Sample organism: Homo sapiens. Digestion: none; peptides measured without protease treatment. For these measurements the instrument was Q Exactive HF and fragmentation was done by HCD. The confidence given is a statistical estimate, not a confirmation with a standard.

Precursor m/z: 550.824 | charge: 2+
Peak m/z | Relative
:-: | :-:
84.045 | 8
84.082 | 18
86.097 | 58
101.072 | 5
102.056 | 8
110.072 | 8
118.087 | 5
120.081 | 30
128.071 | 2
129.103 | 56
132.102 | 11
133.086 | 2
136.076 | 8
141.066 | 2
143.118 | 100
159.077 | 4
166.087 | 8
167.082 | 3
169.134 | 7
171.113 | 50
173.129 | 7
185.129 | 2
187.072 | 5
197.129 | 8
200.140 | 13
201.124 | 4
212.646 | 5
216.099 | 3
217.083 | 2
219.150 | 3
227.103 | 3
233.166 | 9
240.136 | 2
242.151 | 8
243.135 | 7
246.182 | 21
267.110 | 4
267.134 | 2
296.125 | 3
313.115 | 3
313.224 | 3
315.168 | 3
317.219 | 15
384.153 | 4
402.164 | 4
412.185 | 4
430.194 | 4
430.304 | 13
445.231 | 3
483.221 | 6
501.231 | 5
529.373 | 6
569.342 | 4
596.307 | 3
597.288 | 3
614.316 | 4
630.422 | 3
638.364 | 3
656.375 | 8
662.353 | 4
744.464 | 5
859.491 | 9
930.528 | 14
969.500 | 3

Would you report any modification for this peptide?
Negative.

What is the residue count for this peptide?
Peptide length = 11 residues.

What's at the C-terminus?
Residue: valine (V).

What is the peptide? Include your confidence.
GLADNTVIAKV (prob. 99%)

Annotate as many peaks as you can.
- K-NH3 immonium, 84.082
- L/I immonium, 86.097
- y1, 118.087
- a2, 143.118
- internal-AD-CO, 159.077
- b2, 171.113
- internal-TV-CO, 173.129
- internal-LA, 185.129
- internal-AD, 187.072
- internal-AK, 200.140
- internal-TV, 201.124
- internal-NT, 216.099
- b3, 242.151
- y2, 246.182
- internal-IAK, 313.224
- internal-NTV, 315.168
- y3, 317.219
- internal-ADNT, 402.164
- internal-DNTV, 430.194
- y4, 430.304
- y5, 529.373
- y6, 630.422
- y7, 744.464
- y8, 859.491
- y9, 930.528

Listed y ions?
y1, y2, y3, y4, y5, y6, y7, y8 and y9.

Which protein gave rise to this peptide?
Threonine--tRNA ligase 1, cytoplasmic (TARS1, P26639), residues 112 to 122.

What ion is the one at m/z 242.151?
m/z 242.151, ion b3, the first 3 residues (GLA), charge 1+.